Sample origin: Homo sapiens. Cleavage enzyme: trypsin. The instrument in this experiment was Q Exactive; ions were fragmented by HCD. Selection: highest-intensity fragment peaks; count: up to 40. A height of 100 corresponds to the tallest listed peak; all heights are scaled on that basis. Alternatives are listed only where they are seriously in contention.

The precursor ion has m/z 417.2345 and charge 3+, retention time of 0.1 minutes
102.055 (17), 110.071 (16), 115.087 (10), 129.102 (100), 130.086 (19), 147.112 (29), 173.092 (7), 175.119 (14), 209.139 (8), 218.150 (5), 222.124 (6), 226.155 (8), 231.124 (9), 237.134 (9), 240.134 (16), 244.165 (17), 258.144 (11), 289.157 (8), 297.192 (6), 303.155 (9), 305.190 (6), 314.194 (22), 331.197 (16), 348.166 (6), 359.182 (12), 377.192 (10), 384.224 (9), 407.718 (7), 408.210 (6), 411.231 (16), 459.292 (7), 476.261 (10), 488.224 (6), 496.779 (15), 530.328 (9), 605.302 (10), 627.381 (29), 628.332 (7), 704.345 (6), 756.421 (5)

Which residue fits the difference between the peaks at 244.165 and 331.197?
The separation is 87.032, consistent with serine (S) at residue mass 87.032.

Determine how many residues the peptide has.
Length: 11 residues.

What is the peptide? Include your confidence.
EKHVEPAKSPK (99%)

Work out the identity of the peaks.
- a1, 102.055
- Imm-H, 110.071
- y1-H2O, 129.102
- y1-NH3, 130.086
- y1, 147.112
- int(HV-CO), 209.139
- y2-H2O, 226.155
- int(HV), 237.134
- b2-H2O, 240.134
- y2, 244.165
- b2, 258.144
- int(PAK), 297.192
- b5-H2O²⁺, 303.155
- y6-H2O²⁺, 305.190
- y6²⁺, 314.194
- y3, 331.197
- b3-H2O, 377.192
- int(PAKS), 384.224
- precursor-H2O³⁺, 411.231
- y4, 459.292
- b4-H2O, 476.261
- y9²⁺, 496.779
- y5, 530.328
- b5-H2O, 605.302
- y6, 627.381
- y7, 756.421

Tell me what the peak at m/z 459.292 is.
mz=459.292; ion=y4; description=the last 4 residues (KSPK), charge 1+

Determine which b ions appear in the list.
b2.

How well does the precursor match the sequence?
-0.8 ppm, based on a calculated m/z of 417.2348.